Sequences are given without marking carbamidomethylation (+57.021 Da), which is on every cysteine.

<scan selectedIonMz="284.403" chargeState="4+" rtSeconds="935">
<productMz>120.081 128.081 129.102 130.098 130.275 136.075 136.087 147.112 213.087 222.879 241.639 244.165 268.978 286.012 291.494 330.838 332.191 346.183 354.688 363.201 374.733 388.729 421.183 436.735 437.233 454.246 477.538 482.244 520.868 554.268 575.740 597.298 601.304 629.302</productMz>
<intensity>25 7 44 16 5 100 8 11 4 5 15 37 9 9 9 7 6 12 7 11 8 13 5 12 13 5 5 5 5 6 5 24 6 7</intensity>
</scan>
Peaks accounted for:
* 147.112 = y1 +K
* 244.165 = y2 +P
* 241.639 = y4^2+ +TH
* 597.298 = y5 +D
* 363.201 = y6^2+ +K
* 436.735 = y7^2+ +F
* 291.494 = y7^3+
* 129.102 = y1-18
* 354.688 = y6-17^2+
* 120.081 = immonium F
* 136.075 = immonium Y
* 437.233 = y7^2+ M+1
Ranking: {"VYFKDTHPK": "99%"}
Explained intensity: 66%
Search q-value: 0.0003

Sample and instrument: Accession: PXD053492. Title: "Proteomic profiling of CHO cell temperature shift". The sample material stems from Cricetulus griseus. Conditions of this sample: strain: CHO-K1 (monoclonal antibody producing); material: cells; medium: SFM-II; treatment: 37 °C (no shift). Peptides were produced with trypsin as the protease. Setup: Orbitrap Eclipse, HCD.